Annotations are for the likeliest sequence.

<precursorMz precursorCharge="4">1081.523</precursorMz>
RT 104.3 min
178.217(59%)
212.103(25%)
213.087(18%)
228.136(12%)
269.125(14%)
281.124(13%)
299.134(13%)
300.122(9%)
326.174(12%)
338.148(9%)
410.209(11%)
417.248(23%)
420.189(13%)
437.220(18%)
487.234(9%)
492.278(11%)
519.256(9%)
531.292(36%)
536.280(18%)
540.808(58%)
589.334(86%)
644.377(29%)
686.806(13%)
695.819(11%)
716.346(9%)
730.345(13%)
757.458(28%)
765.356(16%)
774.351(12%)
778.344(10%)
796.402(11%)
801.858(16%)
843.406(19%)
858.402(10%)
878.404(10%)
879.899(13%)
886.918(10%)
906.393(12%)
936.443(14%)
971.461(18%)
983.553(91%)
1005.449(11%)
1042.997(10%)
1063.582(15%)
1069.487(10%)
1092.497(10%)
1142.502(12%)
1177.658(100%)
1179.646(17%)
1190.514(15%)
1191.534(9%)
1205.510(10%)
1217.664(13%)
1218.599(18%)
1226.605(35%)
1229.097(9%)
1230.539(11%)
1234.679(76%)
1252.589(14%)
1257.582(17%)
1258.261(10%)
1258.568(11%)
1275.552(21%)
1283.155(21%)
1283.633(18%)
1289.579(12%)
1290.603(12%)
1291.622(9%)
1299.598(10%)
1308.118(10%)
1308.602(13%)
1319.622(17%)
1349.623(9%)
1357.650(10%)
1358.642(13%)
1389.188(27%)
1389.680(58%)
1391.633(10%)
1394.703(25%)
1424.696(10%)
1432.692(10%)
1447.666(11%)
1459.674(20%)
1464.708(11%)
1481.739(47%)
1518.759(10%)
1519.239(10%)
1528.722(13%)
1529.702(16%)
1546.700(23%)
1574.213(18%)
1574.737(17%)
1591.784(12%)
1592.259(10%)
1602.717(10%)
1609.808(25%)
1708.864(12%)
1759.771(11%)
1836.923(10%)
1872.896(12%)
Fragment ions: y4 417.25, y5 531.29, y6 644.38, y7 757.46, y9 983.55, y9^2 492.28, y10^2 540.81, y11 1177.66, y11^2 589.33, y12 1234.68, y13 1394.70, y14 1481.74, y15 1609.81, y16 1708.86, y17 1836.92, y22^2 1226.61, y23^2 1283.16, y25^2 1389.19, y26^2 1432.69, y37^3 1389.68, b9 1005.45, b10 1142.50, b11 1289.58, b13 1459.67, b13^2 730.35, b14 1546.70, b16^2 879.90, b17^2 936.44, b23^2 1308.12, b24^2 1357.65, y10-17 1063.58, y12-17 1217.66, y14-17 1464.71, y15-18 1591.78, y15-18^2 796.40, b5-18 437.22, b6-18 536.28, b14-18 1528.72, b14-17 1529.70, b14-17^2 765.36, b23-17^2 1299.60, int. PN 212.10, int. PD 213.09, int. VQ 228.14, int. GPN 269.13, int. PNS-18 281.12, int. PNS 299.13, int. SPD 300.12, int. PDL 326.17, int. PTC(cam)K 487.23
Likeliest peptide: VGPNSVQC(cam)YHFGLSPDLPTC(cam)KEQVQSC(cam)GPPPELLNGNVK, 0.99
Monoisotopic mass: 4322.0558 Da; Share of listed intensity explained: 65%; Backbone bonds with an ion: 21 of 38; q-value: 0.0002; Species: Macaca mulatta; Residues whose order the peaks leave open: V1-G2, P3-Y9, G12-L13, P15-D16, P18-E22, P31-E32, G36-K39

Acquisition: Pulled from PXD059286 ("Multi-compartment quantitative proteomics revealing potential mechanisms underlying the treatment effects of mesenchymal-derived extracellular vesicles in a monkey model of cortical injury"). The sample under study is from Macaca mulatta. Sample conditions: material: depleted plasma; health: cortical injury of primary motor cortex; time: 14 days after injury (before second infusion). Protease used: trypsin. Data were collected with HCD fragmentation on Orbitrap Fusion Lumos.